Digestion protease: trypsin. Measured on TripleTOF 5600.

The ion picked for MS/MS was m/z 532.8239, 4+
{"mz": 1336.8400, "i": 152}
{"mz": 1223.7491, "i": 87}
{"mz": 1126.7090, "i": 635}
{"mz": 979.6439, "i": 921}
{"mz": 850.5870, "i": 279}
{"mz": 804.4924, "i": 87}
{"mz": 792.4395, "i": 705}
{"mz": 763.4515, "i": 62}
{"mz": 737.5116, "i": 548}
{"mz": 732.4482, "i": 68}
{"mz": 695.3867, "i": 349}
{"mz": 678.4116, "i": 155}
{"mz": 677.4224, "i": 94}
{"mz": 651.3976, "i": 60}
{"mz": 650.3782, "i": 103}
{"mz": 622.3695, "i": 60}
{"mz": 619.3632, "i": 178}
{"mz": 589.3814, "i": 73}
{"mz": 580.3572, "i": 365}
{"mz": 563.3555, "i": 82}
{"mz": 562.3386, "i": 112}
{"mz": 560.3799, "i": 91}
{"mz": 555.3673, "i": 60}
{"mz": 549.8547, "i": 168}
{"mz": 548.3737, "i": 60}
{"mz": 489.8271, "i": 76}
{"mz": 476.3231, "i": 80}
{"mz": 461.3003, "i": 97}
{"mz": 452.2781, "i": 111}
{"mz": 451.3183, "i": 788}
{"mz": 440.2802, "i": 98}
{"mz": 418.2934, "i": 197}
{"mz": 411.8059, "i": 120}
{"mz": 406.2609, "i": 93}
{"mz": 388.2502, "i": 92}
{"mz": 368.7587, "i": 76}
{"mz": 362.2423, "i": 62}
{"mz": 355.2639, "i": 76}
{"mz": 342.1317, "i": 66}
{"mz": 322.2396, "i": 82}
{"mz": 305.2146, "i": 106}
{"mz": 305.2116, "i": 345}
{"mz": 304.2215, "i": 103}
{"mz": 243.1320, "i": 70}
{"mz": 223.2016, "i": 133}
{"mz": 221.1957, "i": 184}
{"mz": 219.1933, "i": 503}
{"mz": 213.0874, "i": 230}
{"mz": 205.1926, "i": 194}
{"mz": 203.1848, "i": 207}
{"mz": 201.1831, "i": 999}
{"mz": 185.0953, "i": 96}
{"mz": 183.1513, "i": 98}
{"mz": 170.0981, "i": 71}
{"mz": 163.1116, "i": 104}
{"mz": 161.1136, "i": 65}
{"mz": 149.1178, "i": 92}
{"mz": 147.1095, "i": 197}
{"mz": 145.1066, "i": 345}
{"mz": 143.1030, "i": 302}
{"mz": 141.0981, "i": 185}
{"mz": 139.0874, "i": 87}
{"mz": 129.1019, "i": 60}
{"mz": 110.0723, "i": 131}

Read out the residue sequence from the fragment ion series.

The precursor at m/z 532.8239, charge 4+, has a neutral mass of 2127.266 Da.

The y ladder begins at 19.018 (water plus a proton) and is read from the C-terminus:
y1 451.3183: +432.3005 = K(+304.21)
y2 580.3572: +129.0389 = E
y3 695.3867: +115.0295 = D
y4 792.4395: +97.0528 = P
From the final y ion to the full peptide (MH+): 1335.83 = an unresolved gap

b series, N-terminal end first, starting from the mass of a proton (1.007):
b1 737.5116: +736.5043 = K(+304.21) with the terminal +304.21
b2 850.5870: +113.0754 = L/I
b3 979.6439: +129.0569 = E
b4 1126.7090: +147.0651 = F
b5 1223.7491: +97.0401 = P
b6 1336.8400: +113.0909 = L/I

The match is the peptide (itraq8)-K(itraq8)IEFPLPDEK(itraq8). Its calculated mass is 2127.271 Da. The steps do not tell L from I, so the letters chosen there are not shown by the ladders.

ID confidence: 0.99
Annotation: 451.3183 y(1), 580.3572 y(2), 695.3867 y(3), 792.4395 y(4), 737.5116 b(1), 850.5870 b(2), 979.6439 b(3), 1126.7090 b(4), 1223.7491 b(5), 1336.8400 b(6), 342.1317 PDE internal, 305.2116 whole tag